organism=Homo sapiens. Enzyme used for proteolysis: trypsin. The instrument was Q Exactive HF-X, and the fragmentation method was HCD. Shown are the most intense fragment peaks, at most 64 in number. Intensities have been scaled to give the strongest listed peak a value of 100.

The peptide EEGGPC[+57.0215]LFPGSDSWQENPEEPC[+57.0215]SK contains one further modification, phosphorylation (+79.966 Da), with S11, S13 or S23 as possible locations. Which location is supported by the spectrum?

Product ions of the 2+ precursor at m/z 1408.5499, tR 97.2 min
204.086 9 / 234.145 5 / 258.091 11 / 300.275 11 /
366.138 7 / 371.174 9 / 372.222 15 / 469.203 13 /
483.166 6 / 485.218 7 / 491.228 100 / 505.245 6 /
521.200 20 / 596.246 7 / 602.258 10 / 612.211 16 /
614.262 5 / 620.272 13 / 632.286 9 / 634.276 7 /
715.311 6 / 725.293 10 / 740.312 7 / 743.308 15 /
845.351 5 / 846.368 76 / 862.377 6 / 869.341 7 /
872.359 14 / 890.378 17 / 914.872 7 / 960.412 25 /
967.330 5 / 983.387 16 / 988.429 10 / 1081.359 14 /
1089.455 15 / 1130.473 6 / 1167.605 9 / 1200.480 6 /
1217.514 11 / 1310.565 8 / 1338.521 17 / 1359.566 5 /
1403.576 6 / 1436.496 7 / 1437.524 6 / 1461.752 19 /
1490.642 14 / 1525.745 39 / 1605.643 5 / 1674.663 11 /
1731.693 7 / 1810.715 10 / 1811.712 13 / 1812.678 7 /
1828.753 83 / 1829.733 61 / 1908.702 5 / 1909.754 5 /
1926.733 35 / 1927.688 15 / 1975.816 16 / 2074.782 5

The assignment to S11 agrees with y12 at 1490.642 and y13 at 1605.643, while the assignment to S13 does not. S11, not S23, is consistent with y4 at 491.228, y7 at 846.368 and y8 at 960.412. The peptide is EEGGPC[+57.0215]LFPGS[+79.9663]DSWQENPEEPC[+57.0215]SK; the site is S11.

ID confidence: secure
Labelled peaks: [(234.145, "y2"), (258.091, "internal-PC[+57.0215]"), (371.174, "internal-PC[+57.0215]L"), (469.203, "internal-QENP"), (491.228, "y4"), (602.258, "y5-H2O"), (612.211, "b6-H2O"), (620.272, "y5"), (715.311, "a7"), (725.293, "b7-H2O"), (743.308, "b7"), (846.368, "y7"), (862.377, "a8"), (872.359, "b8-H2O"), (890.378, "b8"), (914.872, "y16-H3PO4++"), (960.412, "y8"), (1089.455, "y9"), (1200.480, "y10-NH3"), (1217.514, "y10"), (1359.566, "p-H3PO4++"), (1403.576, "y11"), (1490.642, "y12"), (1605.643, "y13"), (1674.663, "y14-H3PO4"), (1731.693, "y15-H3PO4"), (1828.753, "y16-H3PO4"), (1908.702, "y16-H2O"), (1926.733, "y16"), (1975.816, "y17-H3PO4")]